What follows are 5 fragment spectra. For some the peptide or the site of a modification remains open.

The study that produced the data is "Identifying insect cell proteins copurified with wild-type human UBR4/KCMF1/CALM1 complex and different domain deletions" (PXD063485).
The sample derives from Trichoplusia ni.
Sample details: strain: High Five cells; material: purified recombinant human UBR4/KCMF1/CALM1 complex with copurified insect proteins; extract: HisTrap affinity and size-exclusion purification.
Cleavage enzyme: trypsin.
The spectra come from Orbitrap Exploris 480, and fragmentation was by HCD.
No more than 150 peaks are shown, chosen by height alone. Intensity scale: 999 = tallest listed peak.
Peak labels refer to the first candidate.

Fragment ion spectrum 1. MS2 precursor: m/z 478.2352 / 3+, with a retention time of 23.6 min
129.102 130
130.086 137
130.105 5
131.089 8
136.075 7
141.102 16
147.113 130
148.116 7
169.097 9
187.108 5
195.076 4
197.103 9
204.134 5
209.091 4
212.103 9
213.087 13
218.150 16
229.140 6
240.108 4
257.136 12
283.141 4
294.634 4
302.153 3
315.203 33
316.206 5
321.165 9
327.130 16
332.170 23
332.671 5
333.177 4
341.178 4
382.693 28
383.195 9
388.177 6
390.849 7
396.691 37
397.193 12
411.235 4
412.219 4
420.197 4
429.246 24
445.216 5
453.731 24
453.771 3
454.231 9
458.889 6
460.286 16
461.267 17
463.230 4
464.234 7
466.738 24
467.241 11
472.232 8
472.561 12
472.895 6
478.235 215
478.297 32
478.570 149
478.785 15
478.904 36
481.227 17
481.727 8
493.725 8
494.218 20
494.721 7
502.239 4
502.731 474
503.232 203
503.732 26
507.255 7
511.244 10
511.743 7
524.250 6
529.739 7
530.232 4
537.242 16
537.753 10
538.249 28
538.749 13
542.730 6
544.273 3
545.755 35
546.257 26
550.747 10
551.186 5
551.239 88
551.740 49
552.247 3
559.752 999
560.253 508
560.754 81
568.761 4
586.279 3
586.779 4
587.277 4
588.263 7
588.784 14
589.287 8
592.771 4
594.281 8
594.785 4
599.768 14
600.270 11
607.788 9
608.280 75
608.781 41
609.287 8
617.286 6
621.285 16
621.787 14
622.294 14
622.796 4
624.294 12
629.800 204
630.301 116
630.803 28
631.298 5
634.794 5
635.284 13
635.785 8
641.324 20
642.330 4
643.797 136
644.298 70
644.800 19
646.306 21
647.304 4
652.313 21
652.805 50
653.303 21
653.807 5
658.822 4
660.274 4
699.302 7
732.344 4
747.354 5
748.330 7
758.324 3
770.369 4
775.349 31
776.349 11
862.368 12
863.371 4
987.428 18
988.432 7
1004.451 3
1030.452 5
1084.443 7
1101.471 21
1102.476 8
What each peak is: 559.752 = b9^2, 560.253 = b9^2 isotope, 502.731 = b8^2, 478.235 = precursor^3, 503.232 = b8^2 isotope, 478.570 = precursor^3 isotope, 130.086 = y1-NH3, 643.797 = b11^2, 129.102 = y1-H2O, 147.113 = y1, 551.239 = b9-NH3^2, 560.754 = b9^2 2nd isotope, 608.280 = b10^2, 644.298 = b11^2 isotope, 551.740 = b9-NH3^2 isotope, 608.781 = b10^2 isotope, 396.691 = b6^2, 478.904 = precursor^3 2nd isotope, 315.203 = y3, 775.349 = b6-NH3, 503.732 = b8^2 2nd isotope, 429.246 = y4, 332.170 = b5^2, 646.306 = b5-NH3, 1101.471 = b9-NH3, 494.218 = b8-NH3^2, 641.324 = y6, 644.800 = b11^2 2nd isotope, 987.428 = b8-NH3, 218.150 = y2, 327.130 = internal PDN, 141.102 = internal PA-CO, 599.768 = b10-NH3^2, 588.784 = y10^2, 635.284 = b11-NH3^2, 213.087 = internal PD, 624.294 = y6-NH3, 257.136 = b2, 397.193 = b6^2 isotope, 472.561 = precursor-NH3^3, 776.349 = b6-NH3 isotope, 600.270 = b10-NH3^2 isotope, 550.747 = b9-H2O^2, 169.097 = internal PA, 321.165 = y6^2, 212.103 = internal NP, 131.089 = y1-NH3 isotope, 1102.476 = b9-NH3 isotope, 493.725 = b8-H2O^2, 609.287 = b10^2 2nd isotope, 589.287 = y10^2 isotope, 472.232 = precursor-H2O^3, 635.785 = b11-NH3^2 isotope, 494.721 = b8-NH3^2 isotope, 148.116 = y1 isotope, 136.075 = immonium Y, 988.432 = b8-NH3 isotope, 507.255 = y9^2, 388.177 = b6-NH3^2, 472.895 = precursor-NH3^3 isotope, 229.140 = a2, 332.671 = b5^2 isotope, 130.105 = y1-H2O isotope, 316.206 = y3 isotope, 445.216 = b7^2, 634.794 = b11-H2O^2, 412.219 = y4-NH3, 283.141 = internal NPA, 642.330 = y6 isotope, 770.369 = y7, 240.108 = b2-NH3, 647.304 = b5-NH3 isotope, 420.197 = b3, 411.235 = y4-H2O, 544.273 = y5, 552.247 = b9-NH3^2 2nd isotope, 1004.451 = b8
Possible sequences:
  [Carbamyl]-GRYSREPDNPAK (75%)
Observed mass: 1431.684 Da

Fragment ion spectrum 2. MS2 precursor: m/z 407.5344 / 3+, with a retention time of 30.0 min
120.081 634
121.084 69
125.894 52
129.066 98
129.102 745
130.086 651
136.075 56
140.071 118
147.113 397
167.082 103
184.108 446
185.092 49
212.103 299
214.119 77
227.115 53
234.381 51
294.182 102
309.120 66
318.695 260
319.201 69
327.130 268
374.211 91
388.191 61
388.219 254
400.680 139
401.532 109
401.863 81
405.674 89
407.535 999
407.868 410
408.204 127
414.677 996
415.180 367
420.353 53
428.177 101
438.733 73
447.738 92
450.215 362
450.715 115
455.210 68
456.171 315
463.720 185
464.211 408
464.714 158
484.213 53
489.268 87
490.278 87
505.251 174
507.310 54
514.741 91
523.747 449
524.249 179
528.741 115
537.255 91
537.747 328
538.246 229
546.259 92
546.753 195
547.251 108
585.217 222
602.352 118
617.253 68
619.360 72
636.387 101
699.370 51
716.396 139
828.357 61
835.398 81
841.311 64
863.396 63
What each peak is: 407.535 = precursor^3, 414.677 = b7^2, 129.102 = y1-H2O, 130.086 = y1-NH3, 120.081 = immonium F, 184.108 = a2, 407.868 = precursor^3 isotope, 464.211 = b8^2, 147.113 = y1, 415.180 = b7^2 isotope, 537.747 = b9^2, 456.171 = b4, 212.103 = b2, 327.130 = b3, 318.695 = y5^2, 538.246 = b9^2 isotope, 585.217 = b5, 505.251 = y8^2, 464.714 = b8^2 isotope, 408.204 = precursor^3 2nd isotope, 528.741 = b9-H2O^2, 401.532 = precursor-H2O^3, 294.182 = y2, 428.177 = a4, 636.387 = y5, 447.738 = y7^2, 374.211 = y6-H2O^2, 405.674 = b7-H2O^2, 490.278 = internal SRVF, 401.863 = precursor-H2O^3 isotope, 438.733 = y7-H2O^2, 619.360 = y5-NH3, 121.084 = immonium F isotope, 455.210 = b8-H2O^2, 309.120 = b3-H2O, 828.357 = b7
Possible sequences:
  QT[Dehydrated]DEESRVFK (65%)
  QTDEE[Dehydrated]SRVFK (15%)
The fragments leave the site open.
From protein: Vesicle-fusing ATPase (LOC113502529, A0A7E5WHV4)
Observed mass: 1219.581 Da

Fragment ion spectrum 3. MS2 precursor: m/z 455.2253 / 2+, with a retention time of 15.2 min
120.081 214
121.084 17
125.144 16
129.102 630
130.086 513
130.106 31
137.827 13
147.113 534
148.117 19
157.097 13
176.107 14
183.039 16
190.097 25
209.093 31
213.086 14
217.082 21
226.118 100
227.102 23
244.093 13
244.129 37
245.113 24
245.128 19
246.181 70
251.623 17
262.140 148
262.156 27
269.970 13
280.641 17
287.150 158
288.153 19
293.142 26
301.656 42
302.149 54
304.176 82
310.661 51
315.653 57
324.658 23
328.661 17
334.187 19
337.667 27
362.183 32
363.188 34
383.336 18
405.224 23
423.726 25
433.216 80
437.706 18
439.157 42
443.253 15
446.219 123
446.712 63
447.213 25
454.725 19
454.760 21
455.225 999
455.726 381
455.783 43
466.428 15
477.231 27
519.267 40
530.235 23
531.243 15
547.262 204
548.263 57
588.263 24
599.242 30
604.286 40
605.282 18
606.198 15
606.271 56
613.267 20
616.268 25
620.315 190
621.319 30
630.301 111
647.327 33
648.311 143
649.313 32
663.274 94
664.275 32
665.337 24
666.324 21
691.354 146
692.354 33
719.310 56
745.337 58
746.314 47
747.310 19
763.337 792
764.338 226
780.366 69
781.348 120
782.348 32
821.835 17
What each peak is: 455.225 = precursor^2, 763.337 = b6, 129.102 = y1-H2O, 147.113 = y1, 130.086 = y1-NH3, 455.726 = precursor^2 isotope, 764.338 = b6 isotope, 120.081 = immonium F, 547.262 = b4, 620.315 = a5, 287.150 = b2-NH3, 262.140 = y2, 648.311 = b5, 446.219 = precursor-H2O^2, 630.301 = b5-H2O, 304.176 = b2, 433.216 = b3, 446.712 = precursor-NH3^2, 548.263 = b4 isotope, 315.653 = b5-H2O^2, 606.271 = y5, 746.314 = b6-NH3, 519.267 = a4, 244.129 = y2-H2O, 363.188 = y3, 649.313 = b5 isotope, 130.106 = y1-H2O isotope, 621.319 = a5 isotope, 477.231 = y4, 447.213 = precursor-NH3^2 isotope, 245.113 = y2-NH3, 588.263 = y5-H2O, 324.658 = b5^2, 530.235 = b4-NH3, 405.224 = a3, 217.082 = internal TD, 148.117 = y1 isotope, 288.153 = b2-NH3 isotope, 121.084 = immonium F isotope, 531.243 = b4-NH3 isotope, 244.093 = internal EN
Possible sequences:
  FRENTDK (98%)
Mass error: +0.9 ppm
From protein: WD repeat-containing protein 82 (LOC113501566, A0A7E5WCY0)
Observed mass: 908.436 Da
Order taken from the database: F1-R2

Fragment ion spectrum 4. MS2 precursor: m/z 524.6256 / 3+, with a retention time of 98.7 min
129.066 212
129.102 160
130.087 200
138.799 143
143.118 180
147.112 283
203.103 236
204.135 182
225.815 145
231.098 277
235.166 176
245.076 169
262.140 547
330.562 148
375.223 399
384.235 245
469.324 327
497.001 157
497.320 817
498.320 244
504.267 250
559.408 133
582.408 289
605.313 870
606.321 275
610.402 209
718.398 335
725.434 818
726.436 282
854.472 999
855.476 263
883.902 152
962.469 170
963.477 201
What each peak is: 854.472 = b7, 605.313 = y5, 725.434 = b6, 497.320 = b4, 262.140 = y2, 375.223 = y3, 718.398 = y6, 469.324 = a4, 582.408 = a5, 147.112 = y1, 726.436 = b6 isotope, 231.098 = internal TE, 606.321 = y5 isotope, 855.476 = b7 isotope, 504.267 = y4, 384.235 = b3, 498.320 = b4 isotope, 203.103 = internal TE-CO, 610.402 = b5, 963.477 = y8 isotope, 130.087 = y1-NH3, 143.118 = a1, 962.469 = y8, 245.076 = internal DE, 129.102 = y1-H2O
Possible sequences:
  [Carbamidomethyl]-LRGLIDEITELDK (75%)
Observed mass: 1570.855 Da

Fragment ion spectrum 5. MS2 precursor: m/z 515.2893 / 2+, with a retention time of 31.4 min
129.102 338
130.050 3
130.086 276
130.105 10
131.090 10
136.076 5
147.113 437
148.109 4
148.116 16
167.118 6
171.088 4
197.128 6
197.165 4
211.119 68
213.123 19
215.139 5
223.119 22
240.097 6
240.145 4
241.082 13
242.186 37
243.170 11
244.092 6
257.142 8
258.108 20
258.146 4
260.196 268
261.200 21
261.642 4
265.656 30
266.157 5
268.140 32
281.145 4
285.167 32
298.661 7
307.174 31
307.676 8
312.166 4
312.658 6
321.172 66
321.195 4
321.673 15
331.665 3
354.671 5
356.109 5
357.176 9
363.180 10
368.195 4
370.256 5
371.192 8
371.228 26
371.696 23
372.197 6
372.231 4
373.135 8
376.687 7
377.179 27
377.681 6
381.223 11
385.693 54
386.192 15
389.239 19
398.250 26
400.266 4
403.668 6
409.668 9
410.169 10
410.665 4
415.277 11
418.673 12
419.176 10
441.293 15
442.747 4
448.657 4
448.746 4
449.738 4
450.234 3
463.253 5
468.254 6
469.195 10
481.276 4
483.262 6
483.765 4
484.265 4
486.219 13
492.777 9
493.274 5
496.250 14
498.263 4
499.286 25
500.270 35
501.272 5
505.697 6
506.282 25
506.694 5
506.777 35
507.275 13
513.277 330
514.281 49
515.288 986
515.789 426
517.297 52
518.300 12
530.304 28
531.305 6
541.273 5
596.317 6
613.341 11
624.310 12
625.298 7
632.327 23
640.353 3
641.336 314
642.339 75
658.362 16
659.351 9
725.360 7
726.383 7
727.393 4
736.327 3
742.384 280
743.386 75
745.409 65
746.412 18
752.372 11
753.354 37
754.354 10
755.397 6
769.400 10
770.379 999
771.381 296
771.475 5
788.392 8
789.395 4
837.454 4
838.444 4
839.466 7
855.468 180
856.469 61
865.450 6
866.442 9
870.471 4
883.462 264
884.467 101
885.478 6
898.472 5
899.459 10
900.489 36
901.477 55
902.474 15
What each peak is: 770.379 = b6, 515.288 = precursor^2, 147.113 = y1, 515.789 = precursor^2 isotope, 129.102 = y1-H2O, 513.277 = b4, 641.336 = b5, 771.381 = b6 isotope, 742.384 = a6, 130.086 = y1-NH3, 260.196 = y2, 883.462 = b7, 855.468 = a7, 884.467 = b7 isotope, 743.386 = a6 isotope, 642.339 = b5 isotope, 321.172 = b5^2, 745.409 = y6, 856.469 = a7 isotope, 385.693 = b6^2, 517.297 = y4, 514.281 = b4 isotope, 242.186 = y2-H2O, 753.354 = b6-NH3, 506.777 = precursor-NH3^2, 500.270 = y4-NH3, 268.140 = b2-NH3, 285.167 = b2, 377.179 = b6-NH3^2, 371.228 = y3-H2O, 398.250 = b3, 506.282 = precursor-H2O^2, 499.286 = y4-H2O, 632.327 = y5, 261.200 = y2 isotope, 258.108 = internal QE, 389.239 = y3, 746.412 = y6 isotope, 148.116 = y1 isotope, 386.192 = b6^2 isotope, 321.673 = b5^2 isotope, 496.250 = b4-NH3, 486.219 = internal LDQE, 507.275 = precursor-NH3^2 isotope, 624.310 = b5-NH3, 518.300 = y4 isotope, 381.223 = b3-NH3, 243.170 = y2-NH3, 613.341 = a5, 752.372 = b6-H2O, 754.354 = b6-NH3 isotope, 130.105 = y1-H2O isotope, 131.090 = y1-NH3 isotope, 357.176 = internal LDQ, 866.442 = b7-NH3, 257.142 = b4^2, 371.192 = internal QEL, 373.135 = internal DQE, 376.687 = b6-H2O^2, 885.478 = b7 2nd isotope, 377.681 = b6-NH3^2 isotope, 240.097 = internal QE-H2O, 312.658 = b5-NH3^2, 865.450 = b7-H2O, 244.092 = internal DQ, 370.256 = a3, 501.272 = y4-NH3 isotope, 442.747 = y7-NH3^2, 312.166 = b5-H2O^2, 372.231 = y3-H2O isotope
Possible sequences:
  [Carbamidomethyl]-ARLDQELK (75%)
Observed mass: 1028.564 Da